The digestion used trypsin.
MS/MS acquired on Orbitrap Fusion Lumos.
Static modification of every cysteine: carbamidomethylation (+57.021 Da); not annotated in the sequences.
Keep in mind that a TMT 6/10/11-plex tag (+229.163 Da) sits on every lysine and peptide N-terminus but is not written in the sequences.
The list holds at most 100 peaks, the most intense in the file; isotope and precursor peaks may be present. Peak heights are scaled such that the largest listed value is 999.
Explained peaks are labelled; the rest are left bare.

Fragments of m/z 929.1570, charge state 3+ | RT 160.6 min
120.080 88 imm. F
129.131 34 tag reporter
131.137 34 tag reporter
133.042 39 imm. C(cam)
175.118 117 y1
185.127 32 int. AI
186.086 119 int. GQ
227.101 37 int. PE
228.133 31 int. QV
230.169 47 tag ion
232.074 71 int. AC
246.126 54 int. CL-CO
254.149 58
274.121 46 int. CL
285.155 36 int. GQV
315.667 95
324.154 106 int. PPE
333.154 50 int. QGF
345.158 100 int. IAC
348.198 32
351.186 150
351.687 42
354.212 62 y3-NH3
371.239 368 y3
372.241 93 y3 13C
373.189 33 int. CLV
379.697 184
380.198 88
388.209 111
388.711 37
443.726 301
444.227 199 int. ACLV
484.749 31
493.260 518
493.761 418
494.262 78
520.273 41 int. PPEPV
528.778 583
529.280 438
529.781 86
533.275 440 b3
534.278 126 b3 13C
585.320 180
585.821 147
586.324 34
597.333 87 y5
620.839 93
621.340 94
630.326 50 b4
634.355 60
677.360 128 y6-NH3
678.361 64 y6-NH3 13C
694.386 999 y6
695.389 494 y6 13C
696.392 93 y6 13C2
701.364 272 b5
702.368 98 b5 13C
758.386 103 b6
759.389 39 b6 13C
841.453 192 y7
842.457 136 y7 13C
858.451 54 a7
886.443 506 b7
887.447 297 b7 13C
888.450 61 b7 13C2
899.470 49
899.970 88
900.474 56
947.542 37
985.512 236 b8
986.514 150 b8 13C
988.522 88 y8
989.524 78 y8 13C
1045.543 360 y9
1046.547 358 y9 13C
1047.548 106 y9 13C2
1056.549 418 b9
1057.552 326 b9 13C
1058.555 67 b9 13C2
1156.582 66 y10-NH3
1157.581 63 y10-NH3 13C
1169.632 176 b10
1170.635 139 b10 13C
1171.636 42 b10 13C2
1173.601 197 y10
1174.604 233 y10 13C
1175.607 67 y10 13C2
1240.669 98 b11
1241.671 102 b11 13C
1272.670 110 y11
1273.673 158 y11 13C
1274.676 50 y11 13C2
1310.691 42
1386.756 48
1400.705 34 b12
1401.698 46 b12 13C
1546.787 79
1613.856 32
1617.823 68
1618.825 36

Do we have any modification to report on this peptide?
None to report.

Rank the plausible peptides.
TSDPAGQVAIACLVQGFFPPEPVR
Probability: 99%

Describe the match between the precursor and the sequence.
The theoretical m/z is 929.1563, which gives an error of +0.7 ppm.

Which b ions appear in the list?
b3, b4, b5, b6, b7, b8, b9, b10, b11 and b12.